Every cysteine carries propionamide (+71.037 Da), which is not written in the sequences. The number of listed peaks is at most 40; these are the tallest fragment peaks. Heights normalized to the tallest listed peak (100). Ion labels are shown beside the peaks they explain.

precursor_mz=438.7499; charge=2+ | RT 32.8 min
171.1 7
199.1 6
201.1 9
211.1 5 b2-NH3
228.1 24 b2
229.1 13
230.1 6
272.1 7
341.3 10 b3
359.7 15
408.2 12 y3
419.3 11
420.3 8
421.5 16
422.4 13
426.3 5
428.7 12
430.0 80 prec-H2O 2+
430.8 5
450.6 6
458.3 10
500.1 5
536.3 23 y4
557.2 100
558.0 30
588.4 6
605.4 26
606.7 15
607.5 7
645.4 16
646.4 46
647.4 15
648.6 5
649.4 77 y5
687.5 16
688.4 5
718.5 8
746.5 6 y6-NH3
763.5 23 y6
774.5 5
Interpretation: INLQNFK, very high
Formula: C40H65N11O11
Calculated monoisotopic mass: 875.4865 Da
Bonds covered: 4 of 6
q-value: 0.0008
Precursor neutral mass: 875.485 Da

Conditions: Conditions of this sample: run type: fraction series; organism: Methanosaeta and Candidatus Velamenicoccus archaeovorus (enrichment culture); material: cells; medium: methanogenic medium with limonene as carbon source; extract: 10 000 S pellet (10kS cells); fraction: gel slice 02. Enzyme used for proteolysis: trypsin. MS2 spectra: CID, acquired on LTQ Orbitrap Velos. The fragment scans are low resolution (about ±0.5 m/z).